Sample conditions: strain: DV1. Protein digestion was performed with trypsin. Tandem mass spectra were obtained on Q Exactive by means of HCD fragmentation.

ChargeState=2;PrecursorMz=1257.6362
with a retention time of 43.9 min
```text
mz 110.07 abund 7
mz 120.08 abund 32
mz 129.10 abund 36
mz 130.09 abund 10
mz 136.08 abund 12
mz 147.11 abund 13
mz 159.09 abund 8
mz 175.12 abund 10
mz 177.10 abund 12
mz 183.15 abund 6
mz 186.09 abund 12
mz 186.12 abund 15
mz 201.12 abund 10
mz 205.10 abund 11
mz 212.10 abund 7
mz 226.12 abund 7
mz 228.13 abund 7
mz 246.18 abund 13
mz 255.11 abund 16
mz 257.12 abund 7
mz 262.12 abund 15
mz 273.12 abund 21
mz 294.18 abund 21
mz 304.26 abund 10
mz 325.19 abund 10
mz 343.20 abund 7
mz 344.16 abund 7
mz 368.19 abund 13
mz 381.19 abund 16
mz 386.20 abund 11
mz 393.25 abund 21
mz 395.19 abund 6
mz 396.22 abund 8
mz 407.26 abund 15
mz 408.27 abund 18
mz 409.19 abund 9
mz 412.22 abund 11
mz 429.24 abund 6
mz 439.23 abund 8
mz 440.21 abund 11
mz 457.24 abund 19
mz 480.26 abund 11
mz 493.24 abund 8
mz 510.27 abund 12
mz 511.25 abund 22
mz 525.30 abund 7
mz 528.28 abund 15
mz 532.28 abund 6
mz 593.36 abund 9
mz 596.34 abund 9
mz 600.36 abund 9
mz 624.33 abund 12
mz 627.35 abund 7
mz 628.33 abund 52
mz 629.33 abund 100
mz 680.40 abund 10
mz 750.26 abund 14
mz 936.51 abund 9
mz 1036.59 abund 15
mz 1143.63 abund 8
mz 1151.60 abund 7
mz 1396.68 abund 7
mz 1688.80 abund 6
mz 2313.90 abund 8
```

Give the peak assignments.
imm(F) (120.08), y1-H2O (129.10), y1-NH3 (130.09), imm(Y) (136.08), y1 (147.11), b2 (186.09), y2 (246.18), b3-H2O (255.11), internal AGQ (257.12), b3 (273.12), internal SLAA (343.20), internal AGQS (344.16), b4-H2O (368.19), b4 (386.20), y3 (393.25), a5 (429.24), b5-H2O (439.23), b5-NH3 (440.21), b5 (457.24), b6-H2O (510.27), b6-NH3 (511.25), b6 (528.28), y5 (593.36), b7-NH3 (624.33), y6 (680.40), y9 (936.51), y12 (1151.60), y15 (1396.68), y17 (1688.80)

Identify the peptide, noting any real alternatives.
ANSLAALGKYEGGMGSAAGQSSLFVK
Match confidence: secure
Other possibilities: none close

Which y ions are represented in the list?
y1, y2, y3, y5, y6, y9, y12, y15 and y17.

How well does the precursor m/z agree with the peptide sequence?
Theoretical m/z 1257.6365; mass error -0.2 ppm.

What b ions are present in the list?
b2, b3, b4, b5 and b6.